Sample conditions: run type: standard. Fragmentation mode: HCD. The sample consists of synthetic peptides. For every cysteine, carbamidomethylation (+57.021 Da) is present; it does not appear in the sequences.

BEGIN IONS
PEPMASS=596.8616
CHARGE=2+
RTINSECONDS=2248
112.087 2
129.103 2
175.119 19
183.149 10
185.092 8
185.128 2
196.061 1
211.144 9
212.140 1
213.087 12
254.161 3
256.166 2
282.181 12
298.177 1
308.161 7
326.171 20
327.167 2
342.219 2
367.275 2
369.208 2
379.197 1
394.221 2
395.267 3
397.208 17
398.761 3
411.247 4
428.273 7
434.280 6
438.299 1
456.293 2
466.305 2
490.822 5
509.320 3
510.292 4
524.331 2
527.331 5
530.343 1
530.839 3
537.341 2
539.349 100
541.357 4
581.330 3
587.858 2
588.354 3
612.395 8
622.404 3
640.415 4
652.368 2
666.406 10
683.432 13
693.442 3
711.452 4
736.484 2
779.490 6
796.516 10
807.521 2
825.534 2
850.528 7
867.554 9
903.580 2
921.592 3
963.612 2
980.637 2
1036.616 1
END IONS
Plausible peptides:
1. DPLALAALPRR [99%]
Modified residues: none | Monoisotopic mass: 1191.7088 Da | Intensity explained: 87% | Cleavages seen: 9 of 10
Matched peaks: 112.09 -> R-NH3 immonium | 175.12 -> y1 | 183.15 -> int. PL-CO | 185.09 -> a2 | 185.13 -> int. LA | 211.14 -> int. PL | 213.09 -> b2 | 254.16 -> int. PR | 256.17 -> int. ALA | 282.18 -> int. PLA | 298.18 -> a3 | 308.16 -> b3-H2O | 326.17 -> b3 | 342.22 -> y6²⁺ | 379.20 -> b4-H2O | 395.27 -> int. PLAL | 397.21 -> b4 | 398.76 -> y7²⁺ | 411.25 -> y3-NH3 | 428.27 -> y3 | 434.28 -> y8²⁺ | 466.31 -> int. PLALA | 490.82 -> y9²⁺ | 510.29 -> b5 | 524.33 -> y4-NH3 | 530.84 -> y10-NH3²⁺ | 537.34 -> int. PLALAA | 539.35 -> y10²⁺ | 541.36 -> y4 | 581.33 -> b6 | 587.86 -> p-H2O²⁺ | 588.35 -> p-NH3²⁺ | 612.40 -> y5 | 652.37 -> b7 | 666.41 -> y6-NH3 | 683.43 -> y6 | 779.49 -> y7-NH3 | 796.52 -> y7 | 850.53 -> y8-NH3 | 867.55 -> y8 | 963.61 -> y9-NH3 | 980.64 -> y9